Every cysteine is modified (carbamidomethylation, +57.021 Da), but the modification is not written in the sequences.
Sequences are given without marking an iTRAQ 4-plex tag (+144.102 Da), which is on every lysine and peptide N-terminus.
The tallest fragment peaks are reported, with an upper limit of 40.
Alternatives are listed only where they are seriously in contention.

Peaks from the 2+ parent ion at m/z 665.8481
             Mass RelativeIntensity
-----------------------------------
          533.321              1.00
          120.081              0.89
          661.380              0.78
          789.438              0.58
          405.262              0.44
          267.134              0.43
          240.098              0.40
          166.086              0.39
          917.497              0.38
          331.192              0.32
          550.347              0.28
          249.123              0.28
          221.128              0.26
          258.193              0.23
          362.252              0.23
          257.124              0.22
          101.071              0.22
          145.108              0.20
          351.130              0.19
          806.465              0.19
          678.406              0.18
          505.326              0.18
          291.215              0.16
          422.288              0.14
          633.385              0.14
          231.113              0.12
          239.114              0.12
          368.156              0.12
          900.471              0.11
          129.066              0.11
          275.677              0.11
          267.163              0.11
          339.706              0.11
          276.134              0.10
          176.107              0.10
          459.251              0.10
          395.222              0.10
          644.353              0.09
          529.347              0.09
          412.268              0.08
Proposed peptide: LFQQQQFTF, 0.99
Mods: only the fixed ones
Molecular formula: C61[13C]3H91N14[15N]O16
Theoretical neutral mass: 1329.6839 Da
Matched intensity: 65%
Bonds covered: 8 of 8
Fragment matches:
m/z 101.071: immonium Q
m/z 120.081: immonium F
m/z 145.108: intact tag
m/z 166.086: y1+
m/z 249.123: y2-H2O+
m/z 257.124: int. QQ
m/z 258.193: b1+
m/z 267.134: y2+
m/z 276.134: int. FQ
m/z 405.262: b2+
m/z 505.326: a3+
m/z 533.321: b3+
m/z 633.385: a4+
m/z 644.353: b4-NH3+
m/z 661.380: b4+
m/z 789.438: b5+
m/z 900.471: b6-NH3+
m/z 917.497: b6+

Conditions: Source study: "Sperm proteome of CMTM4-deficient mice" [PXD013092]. The specimen is from Mus musculus. Recorded for this sample: material: sperm; itraq mix: Cmtm4 knockout and wild type. The sample was digested using trypsin. MS used: Q Exactive.